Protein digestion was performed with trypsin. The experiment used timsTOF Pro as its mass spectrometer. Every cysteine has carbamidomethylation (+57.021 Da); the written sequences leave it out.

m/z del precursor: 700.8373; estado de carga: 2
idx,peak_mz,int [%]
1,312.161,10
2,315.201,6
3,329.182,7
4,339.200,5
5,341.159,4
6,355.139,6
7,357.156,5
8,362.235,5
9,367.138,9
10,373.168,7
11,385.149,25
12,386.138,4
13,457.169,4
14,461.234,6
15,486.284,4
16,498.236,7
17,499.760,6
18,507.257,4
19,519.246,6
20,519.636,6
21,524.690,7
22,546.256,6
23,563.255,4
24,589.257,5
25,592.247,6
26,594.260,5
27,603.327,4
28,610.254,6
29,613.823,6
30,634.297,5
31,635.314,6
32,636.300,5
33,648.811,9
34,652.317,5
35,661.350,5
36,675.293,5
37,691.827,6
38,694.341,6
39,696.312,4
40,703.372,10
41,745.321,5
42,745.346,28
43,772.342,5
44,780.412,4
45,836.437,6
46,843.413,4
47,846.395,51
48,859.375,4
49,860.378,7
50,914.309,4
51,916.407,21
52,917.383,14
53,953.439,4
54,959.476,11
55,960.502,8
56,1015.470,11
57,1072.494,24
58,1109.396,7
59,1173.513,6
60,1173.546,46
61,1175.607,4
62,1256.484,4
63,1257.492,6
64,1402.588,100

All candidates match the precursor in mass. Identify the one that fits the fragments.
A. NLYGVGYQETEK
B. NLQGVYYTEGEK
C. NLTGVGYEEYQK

Answer C: NLTGVGYEEYQK. The number of matched b and y ions is 3 for A, 1 for B and 7 for C.

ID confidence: 99%
Fragment matches:
  312.161 b3-NH3
  329.182 b3
  635.314 y11-NH3^2
  691.827 prec-H2O^2
  696.312 y5
  859.375 y6
  916.407 y7
  1015.470 y8
  1072.494 y9
  1173.546 y10